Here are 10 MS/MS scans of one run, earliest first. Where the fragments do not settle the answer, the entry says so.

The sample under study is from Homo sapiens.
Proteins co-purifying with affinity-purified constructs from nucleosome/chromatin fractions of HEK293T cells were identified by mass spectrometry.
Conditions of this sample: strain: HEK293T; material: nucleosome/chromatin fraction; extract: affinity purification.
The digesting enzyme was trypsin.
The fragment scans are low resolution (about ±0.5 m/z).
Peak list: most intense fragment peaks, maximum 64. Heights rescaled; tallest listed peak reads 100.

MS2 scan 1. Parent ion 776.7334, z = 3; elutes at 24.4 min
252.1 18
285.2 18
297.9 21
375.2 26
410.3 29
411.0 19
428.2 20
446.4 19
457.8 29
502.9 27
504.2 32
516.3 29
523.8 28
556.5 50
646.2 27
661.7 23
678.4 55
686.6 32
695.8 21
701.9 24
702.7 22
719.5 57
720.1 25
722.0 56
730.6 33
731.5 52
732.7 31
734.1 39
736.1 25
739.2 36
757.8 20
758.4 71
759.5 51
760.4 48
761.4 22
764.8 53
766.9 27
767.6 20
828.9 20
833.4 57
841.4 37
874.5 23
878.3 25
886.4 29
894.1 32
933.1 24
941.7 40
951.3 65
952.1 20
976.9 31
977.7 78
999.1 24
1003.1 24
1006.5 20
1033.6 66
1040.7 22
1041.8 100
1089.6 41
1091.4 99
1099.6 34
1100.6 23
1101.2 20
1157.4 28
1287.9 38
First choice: MNEAAEEDRQLNNQKKPALK as its M+1 isotope
P(correct): 0.99
Modifications: none | Matched intensity: 30% | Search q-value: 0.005 | Species: Homo sapiens
Fragment ions:
1041.8,y18++
1091.4,b19++
758.4,b13++
719.5,y12++
556.5,y5
941.7,y16++
841.4,y14++
976.9,y17++
886.4,b15++
410.3,y4-H2O
523.8,b9++
646.2,b6
375.2,b3
999.1,b17++
1040.7,y9

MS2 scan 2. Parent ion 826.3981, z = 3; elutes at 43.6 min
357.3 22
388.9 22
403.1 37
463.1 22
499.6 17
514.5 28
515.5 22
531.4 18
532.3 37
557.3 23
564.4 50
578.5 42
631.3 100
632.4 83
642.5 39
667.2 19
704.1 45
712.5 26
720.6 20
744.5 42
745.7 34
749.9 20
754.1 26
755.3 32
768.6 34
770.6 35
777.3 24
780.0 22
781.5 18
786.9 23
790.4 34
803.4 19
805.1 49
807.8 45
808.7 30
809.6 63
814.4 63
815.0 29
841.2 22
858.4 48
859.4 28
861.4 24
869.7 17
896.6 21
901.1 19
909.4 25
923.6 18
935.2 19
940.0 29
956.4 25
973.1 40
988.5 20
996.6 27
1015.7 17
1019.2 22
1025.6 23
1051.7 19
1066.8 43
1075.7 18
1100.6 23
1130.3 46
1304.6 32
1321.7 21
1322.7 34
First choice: SNVGKGNIDGNVSC[Carbamidomethyl]SEN[Deamidated]LVANTAR
P(correct): 0.50
Next best: SNVGKGNIDGNVSC[Carbamidomethyl]SENLVANTAR as its M+1 isotope (prob. 0.35); something unlisted (prob. 0.15)
The 1 Da shift has two readings: isotope or deamidation.
Species: Homo sapiens
Fragment ions, assuming the first:
631.3,y6
858.4,b17-H2O++
744.5,y7
578.5,b12++
532.3,y5
770.6,b8
1322.7,y12
768.6,y14++
996.6,y19++
988.5,y9
1051.7,y20-H2O++
1075.7,y10

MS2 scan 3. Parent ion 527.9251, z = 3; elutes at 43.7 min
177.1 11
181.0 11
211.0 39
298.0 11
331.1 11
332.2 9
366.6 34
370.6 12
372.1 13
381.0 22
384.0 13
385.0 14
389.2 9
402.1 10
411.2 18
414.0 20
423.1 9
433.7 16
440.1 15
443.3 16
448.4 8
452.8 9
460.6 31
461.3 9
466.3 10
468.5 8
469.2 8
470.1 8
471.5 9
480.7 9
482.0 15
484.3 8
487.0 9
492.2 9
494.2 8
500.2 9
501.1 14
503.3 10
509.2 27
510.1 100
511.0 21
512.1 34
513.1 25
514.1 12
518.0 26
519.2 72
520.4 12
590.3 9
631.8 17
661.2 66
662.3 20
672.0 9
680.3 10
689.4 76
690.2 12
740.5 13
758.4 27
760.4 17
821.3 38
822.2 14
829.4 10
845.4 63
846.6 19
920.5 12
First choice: GNKDVFVC[Carbamidomethyl]MPTGAGK as its M+1 isotope
P(correct): 0.99
Modifications: carbamidomethylation on C8 | Matched intensity: 24% | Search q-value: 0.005 | Species: Homo sapiens
Fragment ions:
689.4,b13++
661.2,y7 or b6
821.3,y8
460.6,y9++ or b8++
381.0,b7++
411.2,y8++
760.4,b7
822.2,y8 isotope
920.5,y9 or b8
331.1,y7++ or b6++

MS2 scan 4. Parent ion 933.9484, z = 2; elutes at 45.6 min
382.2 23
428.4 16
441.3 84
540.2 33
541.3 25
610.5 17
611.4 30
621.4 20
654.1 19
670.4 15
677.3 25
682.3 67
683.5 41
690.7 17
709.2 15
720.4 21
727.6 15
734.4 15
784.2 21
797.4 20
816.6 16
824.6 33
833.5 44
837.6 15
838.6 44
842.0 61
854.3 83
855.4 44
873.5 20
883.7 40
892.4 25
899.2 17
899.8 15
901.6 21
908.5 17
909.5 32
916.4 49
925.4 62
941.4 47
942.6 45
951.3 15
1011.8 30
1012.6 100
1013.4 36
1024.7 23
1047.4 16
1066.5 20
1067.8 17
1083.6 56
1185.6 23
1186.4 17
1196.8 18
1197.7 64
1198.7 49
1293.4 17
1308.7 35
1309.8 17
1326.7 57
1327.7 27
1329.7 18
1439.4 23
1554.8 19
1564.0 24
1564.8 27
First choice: ALQDLENAASGDAAVHQ[Deamidated]R
P(correct): 0.95
Modifications: deamidation on Q17 | Matched intensity: 51% | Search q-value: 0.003 | Species: Homo sapiens
Fragment ions:
1012.6,y10
441.3,y3
854.3,y8
682.3,y6
1197.7,y12
925.4,precursor-H2O++
842.0,y16++
1326.7,y13
1083.6,y11
1198.7,y12 isotope
941.4,y9
540.2,y4
611.4,y5
1564.8,b16 isotope
1564.0,b16
1185.6,b12
784.2,b7
720.4,y14++
797.4,y7
1066.5,y11-NH3
1554.8,y15
908.5,b9-H2O
428.4,b4
670.4,b6
837.6,b8-H2O or y8-NH3

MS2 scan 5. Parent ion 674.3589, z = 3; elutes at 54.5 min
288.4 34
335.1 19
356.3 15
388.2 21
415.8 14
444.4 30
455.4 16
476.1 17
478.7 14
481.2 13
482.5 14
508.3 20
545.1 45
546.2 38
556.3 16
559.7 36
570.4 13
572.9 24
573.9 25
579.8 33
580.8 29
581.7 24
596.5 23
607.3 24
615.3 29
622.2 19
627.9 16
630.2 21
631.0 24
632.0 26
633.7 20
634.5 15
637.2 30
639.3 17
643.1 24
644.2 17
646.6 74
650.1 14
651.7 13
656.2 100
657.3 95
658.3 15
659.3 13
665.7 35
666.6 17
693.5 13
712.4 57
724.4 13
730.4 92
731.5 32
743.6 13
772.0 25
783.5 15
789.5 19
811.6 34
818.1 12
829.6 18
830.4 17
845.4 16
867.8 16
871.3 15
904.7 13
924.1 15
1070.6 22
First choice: VRDTYLDTQ[Deamidated]VVGQTGVIR
P(correct): 0.85
Next best: VRDTYLDTQVVGQ[Deamidated]TGVIR (prob. 0.05)
The doubt is over which residue is modified.
Modifications: deamidation on Q9 | Matched intensity: 27% | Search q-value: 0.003 | Species: Homo sapiens
Fragment ions, assuming the first:
730.4,y7
646.6,b11++
545.1,y5
288.4,y2
579.8,y11++
731.5,y7 isotope
444.4,y4
637.2,y12++
789.5,b14++
829.6,y8
867.8,b16++
924.1,b17++
818.1,b15++

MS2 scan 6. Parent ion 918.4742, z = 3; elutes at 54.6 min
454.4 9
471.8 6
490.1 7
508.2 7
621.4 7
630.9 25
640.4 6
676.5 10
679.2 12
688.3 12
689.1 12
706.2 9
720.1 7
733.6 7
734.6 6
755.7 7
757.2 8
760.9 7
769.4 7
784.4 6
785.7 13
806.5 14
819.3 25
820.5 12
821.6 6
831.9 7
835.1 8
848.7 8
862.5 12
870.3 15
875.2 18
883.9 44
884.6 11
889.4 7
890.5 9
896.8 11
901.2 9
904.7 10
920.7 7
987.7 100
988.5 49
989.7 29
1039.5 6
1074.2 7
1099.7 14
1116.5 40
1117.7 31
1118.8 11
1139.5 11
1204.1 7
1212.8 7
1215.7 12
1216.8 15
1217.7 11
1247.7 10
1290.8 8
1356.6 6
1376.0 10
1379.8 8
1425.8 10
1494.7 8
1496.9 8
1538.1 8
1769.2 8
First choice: RGIYKDDIAQVDYVEPSQN[Deamidated]TISLK
P(correct): 0.55
Next best: RGIYKDDIAQ[Deamidated]VDYVEPSQNTISLK (prob. 0.30); something unlisted (prob. 0.15)
The doubt is over which residue is modified.
Species: Homo sapiens
Fragment ions, assuming the first:
883.9,b15++
819.3,b14++
1216.8,y11
1099.7,y10-H2O
688.3,b12++
820.5,a7
679.2,b12-H2O++
1217.7,y11 isotope
896.8,y16++
676.5,y6
1247.7,b22++
1494.7,y13
1538.1,b13
848.7,b7
1379.8,y12
769.4,b13++
755.7,y20+++
733.6,b6
1204.1,b21++
1039.5,b18++

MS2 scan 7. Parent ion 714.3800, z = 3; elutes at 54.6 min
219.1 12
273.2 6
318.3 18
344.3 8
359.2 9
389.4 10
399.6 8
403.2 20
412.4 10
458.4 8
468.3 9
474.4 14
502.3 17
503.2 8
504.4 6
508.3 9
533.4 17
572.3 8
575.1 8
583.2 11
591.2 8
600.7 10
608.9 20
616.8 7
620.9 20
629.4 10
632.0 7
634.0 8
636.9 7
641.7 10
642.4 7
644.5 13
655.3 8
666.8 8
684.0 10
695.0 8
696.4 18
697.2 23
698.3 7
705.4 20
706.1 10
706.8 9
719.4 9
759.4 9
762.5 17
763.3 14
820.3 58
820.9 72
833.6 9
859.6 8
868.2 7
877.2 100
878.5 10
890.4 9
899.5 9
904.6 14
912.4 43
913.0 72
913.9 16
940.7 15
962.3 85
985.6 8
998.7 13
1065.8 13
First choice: FAVALDSEQN[Deamidated]NIHVKDIVK
P(correct): 0.90
Next best: FAVALDSEQNN[Deamidated]IHVKDIVK (prob. 0.05)
The doubt is over which residue is modified.
Modifications: deamidation on N10 | Matched intensity: 43% | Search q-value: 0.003 | Species: Homo sapiens
Fragment ions, assuming the first:
877.2,y15++
962.3,y17++
820.3,y14++
912.4,y16++
608.9,y16+++
318.3,b3
533.4,y9++
502.3,b5
474.4,y4
1065.8,y9
219.1,b2
389.4,b4
719.4,y12++
359.2,y3
833.6,b8
591.2,y10++
655.3,y11++
503.2,b5 isotope
868.2,y15-H2O++

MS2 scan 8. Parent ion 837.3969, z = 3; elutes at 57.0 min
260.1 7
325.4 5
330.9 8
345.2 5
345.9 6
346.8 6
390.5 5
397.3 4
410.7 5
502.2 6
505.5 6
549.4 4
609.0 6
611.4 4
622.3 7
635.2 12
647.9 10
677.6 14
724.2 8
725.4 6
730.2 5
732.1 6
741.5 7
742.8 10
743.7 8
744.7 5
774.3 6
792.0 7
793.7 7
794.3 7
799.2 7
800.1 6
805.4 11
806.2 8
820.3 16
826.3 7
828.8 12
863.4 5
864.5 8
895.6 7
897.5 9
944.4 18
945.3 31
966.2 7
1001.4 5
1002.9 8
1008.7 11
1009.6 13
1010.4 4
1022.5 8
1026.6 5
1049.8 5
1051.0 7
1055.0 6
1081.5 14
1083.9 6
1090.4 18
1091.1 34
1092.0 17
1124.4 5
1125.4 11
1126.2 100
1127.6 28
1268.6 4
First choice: MQAYQYEQ[Deamidated]ISADPDKPLADGIR
P(correct): 0.70
Next best: MQAYQ[Deamidated]YEQISADPDKPLADGIR (prob. 0.10); something unlisted (prob. 0.20)
The doubt is over which residue is modified.
Fragment ions, assuming the first:
1126.2,y20++
945.3,y17++
1090.4,y19++
1081.5,y10
897.5,b7-NH3
799.2,y15++
741.5,y7
260.1,b2
622.3,b5
863.4,y16++
345.2,y3

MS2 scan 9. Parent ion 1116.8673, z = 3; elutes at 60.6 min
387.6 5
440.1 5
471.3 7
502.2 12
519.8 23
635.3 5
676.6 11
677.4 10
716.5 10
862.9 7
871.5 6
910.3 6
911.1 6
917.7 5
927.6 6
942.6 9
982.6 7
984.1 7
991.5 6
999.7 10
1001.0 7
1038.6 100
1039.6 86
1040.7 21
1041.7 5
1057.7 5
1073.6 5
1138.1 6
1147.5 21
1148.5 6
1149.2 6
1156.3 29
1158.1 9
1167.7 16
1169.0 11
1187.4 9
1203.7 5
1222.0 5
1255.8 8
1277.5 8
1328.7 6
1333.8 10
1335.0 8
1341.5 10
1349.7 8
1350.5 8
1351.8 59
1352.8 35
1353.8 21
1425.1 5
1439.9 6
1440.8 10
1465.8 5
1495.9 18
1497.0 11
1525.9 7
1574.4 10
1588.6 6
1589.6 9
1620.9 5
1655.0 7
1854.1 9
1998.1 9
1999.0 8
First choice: TYEQIKVDENENCSSLGSPSEPPQTLDLVR
P(correct): 0.90
Modifications: none | Matched intensity: 50% | Species: Homo sapiens
Fragment ions:
1038.6,y9
1351.8,y12
1352.8,y12 isotope
1156.3,b21++
519.8,y9++
1495.9,y14
1167.7,y10
502.2,y4
676.6,y12++
1497.0,y14 isotope
1333.8,y12-H2O
716.5,y6
999.7,b18++
1854.1,b16
1998.1,b18
1335.0,y12-H2O isotope
1349.7,b11
1999.0,b18 isotope
471.3,y8++
927.6,b16++
635.3,b5
387.6,y3
1203.7,b10-NH3

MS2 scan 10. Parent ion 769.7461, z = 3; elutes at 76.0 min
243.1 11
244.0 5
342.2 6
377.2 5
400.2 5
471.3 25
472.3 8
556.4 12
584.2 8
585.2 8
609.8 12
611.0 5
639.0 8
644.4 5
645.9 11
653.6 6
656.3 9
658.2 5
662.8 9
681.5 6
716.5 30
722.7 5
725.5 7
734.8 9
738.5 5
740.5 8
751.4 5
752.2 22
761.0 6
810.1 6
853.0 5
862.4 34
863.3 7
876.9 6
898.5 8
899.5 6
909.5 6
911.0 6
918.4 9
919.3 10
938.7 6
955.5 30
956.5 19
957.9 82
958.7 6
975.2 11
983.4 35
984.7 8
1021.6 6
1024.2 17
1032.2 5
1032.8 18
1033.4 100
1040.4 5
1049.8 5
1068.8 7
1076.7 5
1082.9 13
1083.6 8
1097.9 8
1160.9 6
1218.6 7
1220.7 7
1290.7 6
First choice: IEVEIPKVNTDLGNDLYFVK as its M+1 isotope
P(correct): 0.40
Next best: IEVEIPKVN[Deamidated]TDLGNDLYFVK (prob. 0.25); IEVEIPKVNTDLGN[Deamidated]DLYFVK (prob. 0.20); something unlisted (prob. 0.15)
Species: Homo sapiens
Fragment ions, assuming the first:
957.9,b17++
983.4,y17++
862.4,y15++
955.5,y8
471.3,b4
956.5,y8 isotope
1032.8,y18++
556.4,y4
243.1,b2
918.4,y16++
898.5,y7
472.3,b4 isotope
584.2,b5
1220.7,b11-H2O
342.2,b3
681.5,b6